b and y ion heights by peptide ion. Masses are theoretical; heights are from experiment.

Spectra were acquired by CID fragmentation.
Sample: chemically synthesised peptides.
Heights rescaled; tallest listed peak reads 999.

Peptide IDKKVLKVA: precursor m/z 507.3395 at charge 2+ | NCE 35
189.123 70 y2
215.655 20 y4++
229.118 50 b2
243.158 20 b4++
317.218 60 y3
329.237 10 y6++
349.234 160 b6++
357.213 20 b3
393.284 859 y7++
413.281 270 b7++
430.302 80 y4
450.797 150 y8++
462.816 999 b8++
485.308 120 b4
529.371 70 y5
584.377 60 b5
657.466 170 y6
697.461 140 b6
785.561 80 y7
825.556 100 b7
900.588 20 y8

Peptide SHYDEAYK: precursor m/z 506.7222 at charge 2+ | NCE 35
147.113 10 y1
225.098 440 b2
310.176 50 y2
381.213 80 y3
388.162 110 b3
463.206 330 y7++
510.256 20 y4
625.283 170 y5
632.231 70 b5
703.268 90 b6
788.346 999 y6
866.332 110 b7

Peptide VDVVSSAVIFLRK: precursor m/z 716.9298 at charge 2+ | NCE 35
215.103 30 b2
303.214 80 y2
314.171 270 b3
388.263 10 y6++
413.239 80 b4
416.298 100 y3
423.782 10 y7++
467.298 30 y8++
500.271 50 b5
510.814 150 y9++
560.348 330 y10++
563.366 430 y4
587.304 80 b6
609.882 999 y11++
643.877 60 b12++
658.341 180 b7
667.396 180 y12++
676.450 549 y5
757.409 120 b8
775.519 440 y6
846.556 340 y7
870.493 60 b9
933.588 390 y8
1017.562 40 b10
1020.620 899 y9
1119.688 210 y10
1130.646 20 b11
1218.757 40 y11
1286.747 130 b12

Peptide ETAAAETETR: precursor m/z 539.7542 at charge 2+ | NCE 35
175.119 50 y1
231.098 40 b2
276.167 160 y2
302.135 40 b3
373.172 80 b4
389.190 60 y7++
405.209 190 y3
424.709 140 y8++
444.209 130 b5
475.233 50 y9++
506.257 719 y4
573.251 90 b6
635.299 999 y5
674.299 50 b7
706.337 799 y6
777.374 170 y7
803.342 30 b8
848.411 190 y8
904.389 20 b9

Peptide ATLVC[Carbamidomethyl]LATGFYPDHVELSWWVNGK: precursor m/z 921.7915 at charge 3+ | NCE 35
286.176 20 b3
318.177 20 y3
385.245 70 b4
417.246 30 y4
545.275 40 b5
559.785 10 y9++
603.325 60 y5
609.319 10 y10++
658.359 90 b6
677.849 50 y11++
729.396 90 b7
735.362 20 y12++
773.872 30 b14++
783.889 679 y13++
789.404 90 y6
823.406 110 b15++
830.444 150 b8
865.420 579 y14++
876.436 130 y7
887.466 120 b9
938.954 120 y15++
944.469 40 b17++
967.465 749 y16++
987.985 40 b18++
989.520 80 y8
1017.989 729 y17++
1034.534 120 b10
1053.508 669 y18++
1081.025 40 b19++
1110.050 440 y19++
1118.563 80 y9
1174.064 50 b20++
1190.065 999 y20++
1197.597 190 b11
1217.631 40 y10
1223.599 50 b21++
1239.599 330 y21++
1280.620 30 b22++
1294.650 20 b12
1296.141 40 y22++
1309.131 30 b23++
1346.665 20 y23++
1354.690 20 y11